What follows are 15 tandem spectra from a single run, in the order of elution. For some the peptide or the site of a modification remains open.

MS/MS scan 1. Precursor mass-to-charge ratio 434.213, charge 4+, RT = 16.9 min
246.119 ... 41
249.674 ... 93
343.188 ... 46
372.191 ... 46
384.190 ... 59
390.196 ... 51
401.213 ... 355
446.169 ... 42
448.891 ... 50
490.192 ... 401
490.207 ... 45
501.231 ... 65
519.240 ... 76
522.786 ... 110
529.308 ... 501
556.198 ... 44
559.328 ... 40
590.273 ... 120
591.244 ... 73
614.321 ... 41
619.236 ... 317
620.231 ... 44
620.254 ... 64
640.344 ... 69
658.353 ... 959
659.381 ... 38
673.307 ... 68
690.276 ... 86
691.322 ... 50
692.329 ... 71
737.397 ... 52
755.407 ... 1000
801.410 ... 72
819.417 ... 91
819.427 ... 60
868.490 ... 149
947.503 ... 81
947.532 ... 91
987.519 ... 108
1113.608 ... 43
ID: QYTDE[Dehydrated]APKKTAEENK
How sure: doubtful
Other possibilities: QYT[Dehydrated]DEAPKKTAEENK [doubtful]; QYTD[Dehydrated]EAPKKTAEENK [doubtful]
The fragments leave the site open.
Explained peaks (top candidate):
246.119 ... 41 [none]
249.674 ... 93 [none]
343.188 ... 46 [none]
372.191 ... 46 [y3-H2O]
384.190 ... 59 [none]
390.196 ... 51 [y3]
401.213 ... 355 [y7-H2O++]
446.169 ... 42 [none]
448.891 ... 50 [b12+++]
490.192 ... 401 [b4-H2O]
490.207 ... 45 [none]
501.231 ... 65 [y4-H2O]
519.240 ... 76 [y4]
522.786 ... 110 [y9++]
529.308 ... 501 [none]
556.198 ... 44 [none]
559.328 ... 40 [none]
590.273 ... 120 [y5]
591.244 ... 73 [none]
614.321 ... 41 [none]
619.236 ... 317 [b5]
620.231 ... 44 [none]
620.254 ... 64 [none]
640.344 ... 69 [none]
658.353 ... 959 [none]
659.381 ... 38 [none]
673.307 ... 68 [y6-H2O]
690.276 ... 86 [b6]
691.322 ... 50 [y6]
692.329 ... 71 [none]
737.397 ... 52 [none]
755.407 ... 1000 [none]
801.410 ... 72 [y7-H2O]
819.417 ... 91 [y7]
819.427 ... 60 [none]
868.490 ... 149 [none]
947.503 ... 81 [y8]
947.532 ... 91 [none]
987.519 ... 108 [none]
1113.608 ... 43 [none]

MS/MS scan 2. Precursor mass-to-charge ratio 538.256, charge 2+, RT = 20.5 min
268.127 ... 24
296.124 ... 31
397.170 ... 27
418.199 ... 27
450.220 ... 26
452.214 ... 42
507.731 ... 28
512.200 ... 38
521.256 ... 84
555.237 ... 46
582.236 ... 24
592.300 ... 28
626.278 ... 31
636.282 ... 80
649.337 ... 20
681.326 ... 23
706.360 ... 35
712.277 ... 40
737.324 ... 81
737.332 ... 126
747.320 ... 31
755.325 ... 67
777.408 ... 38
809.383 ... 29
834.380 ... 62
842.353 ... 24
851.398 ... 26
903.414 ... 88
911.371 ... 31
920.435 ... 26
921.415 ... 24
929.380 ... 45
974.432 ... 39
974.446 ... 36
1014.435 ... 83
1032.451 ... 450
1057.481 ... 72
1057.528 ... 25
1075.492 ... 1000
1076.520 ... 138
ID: no reliable match

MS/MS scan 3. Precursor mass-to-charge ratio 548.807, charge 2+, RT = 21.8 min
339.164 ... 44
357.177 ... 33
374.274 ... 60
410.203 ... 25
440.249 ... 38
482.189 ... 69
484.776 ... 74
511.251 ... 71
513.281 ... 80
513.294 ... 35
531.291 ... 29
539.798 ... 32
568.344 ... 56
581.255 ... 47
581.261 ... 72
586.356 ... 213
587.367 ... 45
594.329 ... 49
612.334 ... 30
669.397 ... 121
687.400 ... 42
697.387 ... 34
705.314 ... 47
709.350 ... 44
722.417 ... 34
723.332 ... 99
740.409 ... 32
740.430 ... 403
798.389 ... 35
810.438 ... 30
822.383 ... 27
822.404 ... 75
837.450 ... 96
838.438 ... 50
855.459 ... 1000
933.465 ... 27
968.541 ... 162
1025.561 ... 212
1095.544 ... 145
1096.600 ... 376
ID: AGIDAT[Dehydrated]PDVKK
How sure: fairly confident
Other possibilities: none close
PTMs: dehydration on T6
Order not fixed by the main ion series: P7-D8
Explained peaks:
339.164 ... 44 [b4-H2O]
357.177 ... 33 [b4]
374.274 ... 60 [y3]
410.203 ... 25 [b5-H2O]
440.249 ... 38 [int(PDVK)]
482.189 ... 69 [none]
484.776 ... 74 [y9++]
511.251 ... 71 [b6]
513.281 ... 80 [y10++]
513.294 ... 35 [none]
531.291 ... 29 [none]
539.798 ... 32 [prec-H2O++]
568.344 ... 56 [y5-H2O]
581.255 ... 47 [none]
581.261 ... 72 [none]
586.356 ... 213 [y5]
587.367 ... 45 [none]
594.329 ... 49 [none]
612.334 ... 30 [none]
669.397 ... 121 [y6]
687.400 ... 42 [none]
697.387 ... 34 [none]
705.314 ... 47 [b8-H2O]
709.350 ... 44 [none]
722.417 ... 34 [y7-H2O]
723.332 ... 99 [b8]
740.409 ... 32 [none]
740.430 ... 403 [y7]
798.389 ... 35 [none]
810.438 ... 30 [none]
822.383 ... 27 [none]
822.404 ... 75 [b9]
837.450 ... 96 [y8-H2O]
838.438 ... 50 [y8-NH3]
855.459 ... 1000 [y8]
933.465 ... 27 [b10-NH3]
968.541 ... 162 [y9]
1025.561 ... 212 [y10]
1095.544 ... 145 [none]
1096.600 ... 376 [prec]

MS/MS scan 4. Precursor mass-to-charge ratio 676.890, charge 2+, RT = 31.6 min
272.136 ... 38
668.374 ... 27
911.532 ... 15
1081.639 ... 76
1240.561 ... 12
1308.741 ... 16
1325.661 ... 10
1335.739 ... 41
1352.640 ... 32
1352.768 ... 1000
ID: RN[Deamidated]AVPITPTLNR
How sure: tentative
Other possibilities: none close
Explained peaks:
272.136 ... 38 [b2]
668.374 ... 27 [prec-NH3++]
911.532 ... 15 [y8]
1081.639 ... 76 [y10]
1240.561 ... 12 [none]
1308.741 ... 16 [none]
1325.661 ... 10 [none]
1335.739 ... 41 [none]
1352.640 ... 32 [none]
1352.768 ... 1000 [prec]

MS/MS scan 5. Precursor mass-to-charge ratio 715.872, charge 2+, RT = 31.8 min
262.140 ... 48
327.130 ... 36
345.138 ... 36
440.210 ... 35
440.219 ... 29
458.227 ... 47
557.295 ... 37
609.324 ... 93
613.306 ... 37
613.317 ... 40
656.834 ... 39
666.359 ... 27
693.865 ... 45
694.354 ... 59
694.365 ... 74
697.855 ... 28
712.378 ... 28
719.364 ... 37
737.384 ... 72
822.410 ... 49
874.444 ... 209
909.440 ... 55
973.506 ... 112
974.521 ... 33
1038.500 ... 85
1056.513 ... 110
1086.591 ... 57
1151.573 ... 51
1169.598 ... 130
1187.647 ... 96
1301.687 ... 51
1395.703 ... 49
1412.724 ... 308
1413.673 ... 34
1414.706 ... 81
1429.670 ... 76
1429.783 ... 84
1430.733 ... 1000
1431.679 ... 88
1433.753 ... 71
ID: ENTLVHQSFIKD
How sure: confident
Other possibilities: none close
PTMs: none
Order not fixed by the main ion series: K11-D12
Explained peaks:
262.140 ... 48 [y2]
327.130 ... 36 [b3-H2O]
345.138 ... 36 [b3]
440.210 ... 35 [b4-H2O]
440.219 ... 29 [none]
458.227 ... 47 [b4]
557.295 ... 37 [b5]
609.324 ... 93 [y5]
613.306 ... 37 [none]
613.317 ... 40 [none]
656.834 ... 39 [none]
666.359 ... 27 [a6]
693.865 ... 45 [none]
694.354 ... 59 [b6]
694.365 ... 74 [none]
697.855 ... 28 [none]
712.378 ... 28 [none]
719.364 ... 37 [y6-H2O]
737.384 ... 72 [y6]
822.410 ... 49 [b7]
874.444 ... 209 [y7]
909.440 ... 55 [b8]
973.506 ... 112 [y8]
974.521 ... 33 [none]
1038.500 ... 85 [b9-H2O]
1056.513 ... 110 [b9]
1086.591 ... 57 [y9]
1151.573 ... 51 [b10-H2O]
1169.598 ... 130 [b10]
1187.647 ... 96 [y10]
1301.687 ... 51 [y11]
1395.703 ... 49 [none]
1412.724 ... 308 [none]
1413.673 ... 34 [none]
1414.706 ... 81 [none]
1429.670 ... 76 [none]
1429.783 ... 84 [none]
1430.733 ... 1000 [prec]
1431.679 ... 88 [none]
1433.753 ... 71 [none]

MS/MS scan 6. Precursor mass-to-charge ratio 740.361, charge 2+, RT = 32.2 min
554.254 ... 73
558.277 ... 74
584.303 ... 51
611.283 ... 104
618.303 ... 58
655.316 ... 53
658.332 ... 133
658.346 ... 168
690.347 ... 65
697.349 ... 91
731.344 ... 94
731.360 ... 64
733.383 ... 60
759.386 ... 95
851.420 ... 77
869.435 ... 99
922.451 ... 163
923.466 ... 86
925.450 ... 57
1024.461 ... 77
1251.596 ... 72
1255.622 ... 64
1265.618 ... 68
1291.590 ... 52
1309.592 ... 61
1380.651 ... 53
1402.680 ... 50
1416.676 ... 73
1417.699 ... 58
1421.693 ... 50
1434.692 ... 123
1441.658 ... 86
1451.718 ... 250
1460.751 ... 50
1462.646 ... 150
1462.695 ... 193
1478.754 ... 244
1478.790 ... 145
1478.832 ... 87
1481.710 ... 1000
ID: IN[Deamidated]DTIYTPPTSEK
How sure: leaning
Other possibilities: none close
Explained peaks:
554.254 ... 73 [none]
558.277 ... 74 [b5]
584.303 ... 51 [none]
611.283 ... 104 [none]
618.303 ... 58 [none]
655.316 ... 53 [none]
658.332 ... 133 [none]
658.346 ... 168 [y6]
690.347 ... 65 [none]
697.349 ... 91 [none]
731.344 ... 94 [none]
731.360 ... 64 [prec-H2O++]
733.383 ... 60 [none]
759.386 ... 95 [y7]
851.420 ... 77 [none]
869.435 ... 99 [none]
922.451 ... 163 [y8]
923.466 ... 86 [none]
925.450 ... 57 [none]
1024.461 ... 77 [none]
1251.596 ... 72 [y11]
1255.622 ... 64 [none]
1265.618 ... 68 [none]
1291.590 ... 52 [none]
1309.592 ... 61 [none]
1380.651 ... 53 [none]
1402.680 ... 50 [none]
1416.676 ... 73 [none]
1417.699 ... 58 [none]
1421.693 ... 50 [none]
1434.692 ... 123 [none]
1441.658 ... 86 [none]
1451.718 ... 250 [none]
1460.751 ... 50 [none]
1462.646 ... 150 [none]
1462.695 ... 193 [none]
1478.754 ... 244 [none]
1478.790 ... 145 [none]
1478.832 ... 87 [none]
1481.710 ... 1000 [none]

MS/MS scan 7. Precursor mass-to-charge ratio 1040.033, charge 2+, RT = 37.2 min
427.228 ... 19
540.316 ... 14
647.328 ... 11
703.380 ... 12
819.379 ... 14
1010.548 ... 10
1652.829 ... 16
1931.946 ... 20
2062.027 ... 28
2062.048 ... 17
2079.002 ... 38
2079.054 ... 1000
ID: NQLAIYGIHHLGDEEIQ[Deamidated]K
How sure: fairly confident
Other possibilities: none close
PTMs: deamidation on Q17
Order not fixed by the main ion series: N1-A4, G7-H9, H10-L11, G12-D13, E14-K18
Explained peaks:
427.228 ... 19 [b4]
540.316 ... 14 [b5]
647.328 ... 11 [y5]
703.380 ... 12 [b6]
819.379 ... 14 [y7]
1010.548 ... 10 [b9]
1652.829 ... 16 [y14]
1931.946 ... 20 [none]
2062.027 ... 28 [none]
2062.048 ... 17 [none]
2079.002 ... 38 [none]
2079.054 ... 1000 [prec]

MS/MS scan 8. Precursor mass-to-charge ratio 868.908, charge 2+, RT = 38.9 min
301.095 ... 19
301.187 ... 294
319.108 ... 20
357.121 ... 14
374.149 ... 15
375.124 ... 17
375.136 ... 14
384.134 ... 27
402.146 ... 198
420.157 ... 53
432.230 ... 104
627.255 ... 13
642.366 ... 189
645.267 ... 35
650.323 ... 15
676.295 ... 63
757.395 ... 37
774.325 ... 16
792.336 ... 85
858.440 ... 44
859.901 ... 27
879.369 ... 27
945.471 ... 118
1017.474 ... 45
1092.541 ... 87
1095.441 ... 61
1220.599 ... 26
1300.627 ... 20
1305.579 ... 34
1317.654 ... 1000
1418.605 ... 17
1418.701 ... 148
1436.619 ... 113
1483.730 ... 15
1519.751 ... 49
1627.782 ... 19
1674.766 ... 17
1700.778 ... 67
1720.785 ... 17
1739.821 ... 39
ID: GC[Carbamidomethyl]TTPQFSTDPIMPGK
How sure: confident
Other possibilities: none close
PTMs: carbamidomethylation on C2
Order not fixed by the main ion series: G1-C2, P11-I12, P14-K16
Explained peaks:
301.095 ... 19 [b3-H2O]
301.187 ... 294 [y3]
319.108 ... 20 [b3]
357.121 ... 14 [none]
374.149 ... 15 [none]
375.124 ... 17 [none]
375.136 ... 14 [none]
384.134 ... 27 [none]
402.146 ... 198 [b4-H2O]
420.157 ... 53 [b4]
432.230 ... 104 [y4]
627.255 ... 13 [b6-H2O]
642.366 ... 189 [y6]
645.267 ... 35 [b6]
650.323 ... 15 [y12-H2O++]
676.295 ... 63 [int(PQFSTD)]
757.395 ... 37 [y7]
774.325 ... 16 [b7-H2O]
792.336 ... 85 [b7]
858.440 ... 44 [y8]
859.901 ... 27 [prec-H2O++]
879.369 ... 27 [b8]
945.471 ... 118 [y9]
1017.474 ... 45 [none]
1092.541 ... 87 [y10]
1095.441 ... 61 [b10]
1220.599 ... 26 [y11]
1300.627 ... 20 [y12-NH3]
1305.579 ... 34 [b12]
1317.654 ... 1000 [y12]
1418.605 ... 17 [b13-H2O]
1418.701 ... 148 [y13]
1436.619 ... 113 [b13]
1483.730 ... 15 [none]
1519.751 ... 49 [y14]
1627.782 ... 19 [none]
1674.766 ... 17 [none]
1700.778 ... 67 [none]
1720.785 ... 17 [none]
1739.821 ... 39 [none]

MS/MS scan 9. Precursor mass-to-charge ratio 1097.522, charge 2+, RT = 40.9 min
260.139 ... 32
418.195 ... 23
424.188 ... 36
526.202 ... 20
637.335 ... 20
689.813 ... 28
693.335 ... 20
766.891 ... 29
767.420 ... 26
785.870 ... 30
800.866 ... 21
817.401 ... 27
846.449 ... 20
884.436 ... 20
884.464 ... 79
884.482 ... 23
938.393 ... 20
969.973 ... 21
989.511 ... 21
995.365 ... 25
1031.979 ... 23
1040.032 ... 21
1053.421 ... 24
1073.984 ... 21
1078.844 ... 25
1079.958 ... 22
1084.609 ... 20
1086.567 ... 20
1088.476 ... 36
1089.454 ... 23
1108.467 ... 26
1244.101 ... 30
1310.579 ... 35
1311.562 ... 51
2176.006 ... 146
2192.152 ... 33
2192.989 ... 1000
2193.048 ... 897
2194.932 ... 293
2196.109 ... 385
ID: unassigned

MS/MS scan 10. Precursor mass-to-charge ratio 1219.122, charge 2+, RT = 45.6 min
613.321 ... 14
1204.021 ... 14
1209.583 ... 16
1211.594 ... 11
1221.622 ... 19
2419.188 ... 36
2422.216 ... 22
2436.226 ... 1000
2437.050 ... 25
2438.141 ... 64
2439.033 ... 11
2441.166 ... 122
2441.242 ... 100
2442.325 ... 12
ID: no confident match

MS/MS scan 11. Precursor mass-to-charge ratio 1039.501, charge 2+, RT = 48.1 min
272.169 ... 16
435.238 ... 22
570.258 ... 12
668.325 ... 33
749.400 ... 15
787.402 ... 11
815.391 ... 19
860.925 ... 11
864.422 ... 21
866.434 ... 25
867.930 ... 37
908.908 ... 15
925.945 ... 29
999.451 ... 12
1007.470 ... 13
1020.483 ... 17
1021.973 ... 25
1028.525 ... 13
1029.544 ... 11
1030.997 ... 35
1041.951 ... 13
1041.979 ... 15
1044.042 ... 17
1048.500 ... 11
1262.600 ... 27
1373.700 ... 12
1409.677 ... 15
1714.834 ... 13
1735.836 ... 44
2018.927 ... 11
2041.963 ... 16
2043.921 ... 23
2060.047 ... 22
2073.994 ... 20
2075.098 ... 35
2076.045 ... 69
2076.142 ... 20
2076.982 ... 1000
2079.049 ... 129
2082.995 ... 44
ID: NLDPEVFNNGIDNSIYPR as its M+1 isotope
How sure: tentative
Other possibilities: NLDPEVFNN[Deamidated]GIDNSIYPR [doubtful]; NLDPEVFN[Deamidated]NGIDNSIYPR [doubtful]
Explained peaks (top candidate):
272.169 ... 16 [y2]
435.238 ... 22 [y3]
570.258 ... 12 [none]
668.325 ... 33 [b6]
749.400 ... 15 [y6]
787.402 ... 11 [a7]
815.391 ... 19 [b7]
860.925 ... 11 [none]
864.422 ... 21 [y7]
866.434 ... 25 [none]
867.930 ... 37 [y15++]
908.908 ... 15 [none]
925.945 ... 29 [none]
999.451 ... 12 [none]
1007.470 ... 13 [none]
1020.483 ... 17 [none]
1021.973 ... 25 [none]
1028.525 ... 13 [none]
1029.544 ... 11 [none]
1030.997 ... 35 [none]
1041.951 ... 13 [none]
1041.979 ... 15 [none]
1044.042 ... 17 [none]
1048.500 ... 11 [none]
1262.600 ... 27 [y11]
1373.700 ... 12 [none]
1409.677 ... 15 [y12]
1714.834 ... 13 [none]
1735.836 ... 44 [none]
2018.927 ... 11 [none]
2041.963 ... 16 [none]
2043.921 ... 23 [none]
2060.047 ... 22 [none]
2073.994 ... 20 [none]
2075.098 ... 35 [none]
2076.045 ... 69 [none]
2076.142 ... 20 [none]
2076.982 ... 1000 [none]
2079.049 ... 129 [none]
2082.995 ... 44 [none]

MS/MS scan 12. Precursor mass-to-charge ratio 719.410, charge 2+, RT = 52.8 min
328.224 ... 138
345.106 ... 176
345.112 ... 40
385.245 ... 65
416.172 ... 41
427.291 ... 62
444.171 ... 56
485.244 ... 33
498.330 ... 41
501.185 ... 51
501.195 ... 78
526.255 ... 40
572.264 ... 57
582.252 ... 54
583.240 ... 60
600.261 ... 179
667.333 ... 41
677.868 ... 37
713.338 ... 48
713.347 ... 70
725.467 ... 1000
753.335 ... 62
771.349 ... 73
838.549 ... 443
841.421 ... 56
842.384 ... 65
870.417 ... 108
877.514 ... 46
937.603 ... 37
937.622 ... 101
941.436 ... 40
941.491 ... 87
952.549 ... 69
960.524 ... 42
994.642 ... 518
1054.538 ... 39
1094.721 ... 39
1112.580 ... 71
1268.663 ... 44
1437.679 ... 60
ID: NN[Deamidated]DVGVIPVAALVR
How sure: leaning
Other possibilities: N[Deamidated]NDVGVIPVAALVR [doubtful]
The fragments leave the site open.
Explained peaks (top candidate):
328.224 ... 138 [none]
345.106 ... 176 [b3]
345.112 ... 40 [none]
385.245 ... 65 [none]
416.172 ... 41 [none]
427.291 ... 62 [none]
444.171 ... 56 [b4]
485.244 ... 33 [none]
498.330 ... 41 [none]
501.185 ... 51 [none]
501.195 ... 78 [b5]
526.255 ... 40 [none]
572.264 ... 57 [a6]
582.252 ... 54 [b6-H2O]
583.240 ... 60 [b6-NH3]
600.261 ... 179 [b6]
667.333 ... 41 [none]
677.868 ... 37 [none]
713.338 ... 48 [none]
713.347 ... 70 [b7]
725.467 ... 1000 [y7]
753.335 ... 62 [none]
771.349 ... 73 [none]
838.549 ... 443 [y8]
841.421 ... 56 [none]
842.384 ... 65 [none]
870.417 ... 108 [none]
877.514 ... 46 [none]
937.603 ... 37 [none]
937.622 ... 101 [y9]
941.436 ... 40 [none]
941.491 ... 87 [none]
952.549 ... 69 [none]
960.524 ... 42 [none]
994.642 ... 518 [y10]
1054.538 ... 39 [none]
1094.721 ... 39 [none]
1112.580 ... 71 [none]
1268.663 ... 44 [none]
1437.679 ... 60 [none]

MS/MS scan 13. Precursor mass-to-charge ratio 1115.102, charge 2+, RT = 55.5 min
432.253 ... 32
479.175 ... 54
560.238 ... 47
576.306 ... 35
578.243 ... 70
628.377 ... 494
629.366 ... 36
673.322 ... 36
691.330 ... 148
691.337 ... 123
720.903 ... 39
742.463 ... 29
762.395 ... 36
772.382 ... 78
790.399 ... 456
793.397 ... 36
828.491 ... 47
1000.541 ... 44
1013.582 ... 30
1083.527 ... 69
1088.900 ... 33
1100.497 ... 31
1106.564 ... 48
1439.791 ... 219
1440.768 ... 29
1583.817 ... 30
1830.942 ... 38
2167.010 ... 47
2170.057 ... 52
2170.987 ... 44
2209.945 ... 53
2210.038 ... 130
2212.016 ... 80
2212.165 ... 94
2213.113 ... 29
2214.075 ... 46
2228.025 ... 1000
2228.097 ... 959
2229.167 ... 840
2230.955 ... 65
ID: LVSEFDVPLN[Deamidated]TANSIPVVTGR
How sure: leaning
Other possibilities: LVSEFDVPLNTAN[Deamidated]SIPVVTGR [doubtful]
The fragments leave the site open.
Explained peaks (top candidate):
432.253 ... 32 [y4]
479.175 ... 54 [int(SEFD)]
560.238 ... 47 [none]
576.306 ... 35 [b5]
578.243 ... 70 [none]
628.377 ... 494 [y6]
629.366 ... 36 [none]
673.322 ... 36 [b6-H2O]
691.330 ... 148 [b6]
691.337 ... 123 [none]
720.903 ... 39 [none]
742.463 ... 29 [none]
762.395 ... 36 [none]
772.382 ... 78 [b7-H2O]
790.399 ... 456 [b7]
793.397 ... 36 [none]
828.491 ... 47 [y8]
1000.541 ... 44 [b9]
1013.582 ... 30 [y10]
1083.527 ... 69 [none]
1088.900 ... 33 [none]
1100.497 ... 31 [none]
1106.564 ... 48 [prec-NH3++]
1439.791 ... 219 [y14]
1440.768 ... 29 [none]
1583.817 ... 30 [b15-H2O]
1830.942 ... 38 [none]
2167.010 ... 47 [none]
2170.057 ... 52 [none]
2170.987 ... 44 [none]
2209.945 ... 53 [none]
2210.038 ... 130 [none]
2212.016 ... 80 [none]
2212.165 ... 94 [none]
2213.113 ... 29 [none]
2214.075 ... 46 [none]
2228.025 ... 1000 [none]
2228.097 ... 959 [none]
2229.167 ... 840 [prec]
2230.955 ... 65 [none]

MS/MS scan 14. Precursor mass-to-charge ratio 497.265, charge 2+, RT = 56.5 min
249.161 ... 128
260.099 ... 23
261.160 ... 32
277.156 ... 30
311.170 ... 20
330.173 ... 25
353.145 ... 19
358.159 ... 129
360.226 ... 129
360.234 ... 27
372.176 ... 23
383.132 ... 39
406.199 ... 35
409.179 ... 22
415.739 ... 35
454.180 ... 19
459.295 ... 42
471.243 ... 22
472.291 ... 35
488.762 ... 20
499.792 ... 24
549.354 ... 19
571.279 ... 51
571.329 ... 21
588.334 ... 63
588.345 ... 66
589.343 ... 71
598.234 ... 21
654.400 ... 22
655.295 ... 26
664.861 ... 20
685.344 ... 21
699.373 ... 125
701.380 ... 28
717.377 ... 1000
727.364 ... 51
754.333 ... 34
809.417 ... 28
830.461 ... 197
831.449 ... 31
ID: YIEEVVNK
How sure: confident
Other possibilities: none close
PTMs: none
Order not fixed by the main ion series: N7-K8
Explained peaks:
249.161 ... 128 [a2]
260.099 ... 23 [none]
261.160 ... 32 [y2]
277.156 ... 30 [b2]
311.170 ... 20 [none]
330.173 ... 25 [none]
353.145 ... 19 [none]
358.159 ... 129 [int(EEV)]
360.226 ... 129 [y3]
360.234 ... 27 [none]
372.176 ... 23 [int(IEE)]
383.132 ... 39 [none]
406.199 ... 35 [b3]
409.179 ... 22 [none]
415.739 ... 35 [y7++]
454.180 ... 19 [none]
459.295 ... 42 [y4]
471.243 ... 22 [int(IEEV)]
472.291 ... 35 [none]
488.762 ... 20 [prec-NH3++]
499.792 ... 24 [none]
549.354 ... 19 [none]
571.279 ... 51 [none]
571.329 ... 21 [none]
588.334 ... 63 [y5]
588.345 ... 66 [none]
589.343 ... 71 [none]
598.234 ... 21 [none]
654.400 ... 22 [none]
655.295 ... 26 [none]
664.861 ... 20 [none]
685.344 ... 21 [none]
699.373 ... 125 [y6-H2O]
701.380 ... 28 [none]
717.377 ... 1000 [y6]
727.364 ... 51 [none]
754.333 ... 34 [none]
809.417 ... 28 [none]
830.461 ... 197 [y7]
831.449 ... 31 [none]

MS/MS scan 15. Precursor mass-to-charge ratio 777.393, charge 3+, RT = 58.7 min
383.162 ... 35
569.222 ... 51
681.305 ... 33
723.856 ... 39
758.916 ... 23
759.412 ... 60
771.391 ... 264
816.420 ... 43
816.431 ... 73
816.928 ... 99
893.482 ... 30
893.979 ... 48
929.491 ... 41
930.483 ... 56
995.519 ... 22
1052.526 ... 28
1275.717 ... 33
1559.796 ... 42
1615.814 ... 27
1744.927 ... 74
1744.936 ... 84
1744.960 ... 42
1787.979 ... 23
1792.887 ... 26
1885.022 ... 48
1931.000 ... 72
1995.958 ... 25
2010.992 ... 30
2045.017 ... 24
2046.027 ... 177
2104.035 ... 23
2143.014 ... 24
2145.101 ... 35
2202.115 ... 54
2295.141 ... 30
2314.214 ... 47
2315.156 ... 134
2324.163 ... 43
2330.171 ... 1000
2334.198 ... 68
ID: QGVDADIN[Deamidated]GLRQVLDNLTMEK
How sure: leaning
Other possibilities: QGVDADINGLRQ[Deamidated]VLDNLTMEK [doubtful]; QGVDADINGLRQVLDN[Deamidated]LTMEK [doubtful]
The fragments leave the site open.
Explained peaks (top candidate):
383.162 ... 35 [b4-NH3]
569.222 ... 51 [b6-NH3]
681.305 ... 33 [none]
723.856 ... 39 [none]
758.916 ... 23 [y13++]
759.412 ... 60 [none]
771.391 ... 264 [prec-H2O+++]
816.420 ... 43 [y14++]
816.431 ... 73 [none]
816.928 ... 99 [none]
893.482 ... 30 [none]
893.979 ... 48 [none]
929.491 ... 41 [none]
930.483 ... 56 [y16++]
995.519 ... 22 [none]
1052.526 ... 28 [none]
1275.717 ... 33 [none]
1559.796 ... 42 [none]
1615.814 ... 27 [none]
1744.927 ... 74 [y15]
1744.936 ... 84 [none]
1744.960 ... 42 [none]
1787.979 ... 23 [none]
1792.887 ... 26 [none]
1885.022 ... 48 [none]
1931.000 ... 72 [y17]
1995.958 ... 25 [none]
2010.992 ... 30 [none]
2045.017 ... 24 [none]
2046.027 ... 177 [y18]
2104.035 ... 23 [none]
2143.014 ... 24 [none]
2145.101 ... 35 [y19]
2202.115 ... 54 [y20]
2295.141 ... 30 [none]
2314.214 ... 47 [none]
2315.156 ... 134 [none]
2324.163 ... 43 [none]
2330.171 ... 1000 [prec]
2334.198 ... 68 [none]

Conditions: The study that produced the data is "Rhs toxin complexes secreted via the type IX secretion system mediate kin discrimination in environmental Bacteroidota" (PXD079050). This one is from Chryseobacterium nematophagum. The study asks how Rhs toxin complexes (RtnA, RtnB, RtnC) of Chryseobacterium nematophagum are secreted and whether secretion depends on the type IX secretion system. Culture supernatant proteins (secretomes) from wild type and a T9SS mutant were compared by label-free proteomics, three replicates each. Experimental condition: material: culture supernatant (secreted proteins); time: overnight culture; extract: TCA precipitation. The proteins had been digested by trypsin. Tandem mass spectra were obtained on timsTOF HT.